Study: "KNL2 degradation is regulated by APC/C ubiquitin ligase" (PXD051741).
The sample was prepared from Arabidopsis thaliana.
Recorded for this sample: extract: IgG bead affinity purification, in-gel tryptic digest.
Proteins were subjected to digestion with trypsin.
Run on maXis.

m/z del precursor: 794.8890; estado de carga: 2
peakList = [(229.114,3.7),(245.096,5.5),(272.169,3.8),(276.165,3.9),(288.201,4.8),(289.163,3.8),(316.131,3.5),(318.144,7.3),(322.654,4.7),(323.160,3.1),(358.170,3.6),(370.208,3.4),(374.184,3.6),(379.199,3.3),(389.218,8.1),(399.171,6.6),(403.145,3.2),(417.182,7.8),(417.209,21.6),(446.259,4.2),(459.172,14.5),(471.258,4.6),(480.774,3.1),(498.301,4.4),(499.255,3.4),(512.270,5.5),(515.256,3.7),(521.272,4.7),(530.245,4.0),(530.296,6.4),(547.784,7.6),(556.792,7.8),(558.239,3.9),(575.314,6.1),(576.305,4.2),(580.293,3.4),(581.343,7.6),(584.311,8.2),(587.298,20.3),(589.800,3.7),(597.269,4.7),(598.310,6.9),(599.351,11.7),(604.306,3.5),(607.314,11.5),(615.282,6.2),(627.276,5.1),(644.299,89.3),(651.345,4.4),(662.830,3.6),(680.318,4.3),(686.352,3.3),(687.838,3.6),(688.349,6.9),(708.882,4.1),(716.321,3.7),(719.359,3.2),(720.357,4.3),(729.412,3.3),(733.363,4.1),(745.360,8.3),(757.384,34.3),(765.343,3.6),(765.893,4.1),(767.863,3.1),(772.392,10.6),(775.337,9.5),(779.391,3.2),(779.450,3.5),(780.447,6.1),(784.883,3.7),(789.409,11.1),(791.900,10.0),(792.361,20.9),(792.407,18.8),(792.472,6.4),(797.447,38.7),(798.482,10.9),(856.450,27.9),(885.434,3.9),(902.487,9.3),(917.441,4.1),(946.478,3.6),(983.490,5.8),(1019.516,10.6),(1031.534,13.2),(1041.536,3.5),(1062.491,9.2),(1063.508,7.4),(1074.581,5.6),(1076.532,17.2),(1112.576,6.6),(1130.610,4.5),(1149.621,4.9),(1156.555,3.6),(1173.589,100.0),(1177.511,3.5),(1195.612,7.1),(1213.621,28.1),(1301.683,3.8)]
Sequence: VDEDVELDEEKLR, 0.90
Modified residues: none
Elemental formula: C66H109N17O28
Monoisotopic mass: 1587.7628 Da
Bond coverage: 7 of 12
Residues whose order the peaks leave open: E3-D4, D8-K11, L12-R13
Peak labels: {"y2+": 288.201, "y6+": 789.409, "y7+": 902.487, "y8+": 1031.534, "y9+": 1130.610, "y11++": 687.838, "y12++": 745.360, "b4+": 459.172, "b5+": 558.239, "y6-NH3+": 772.392, "y9-H2O+": 1112.576, "y9-H2O++": 556.792, "a5+": 530.245}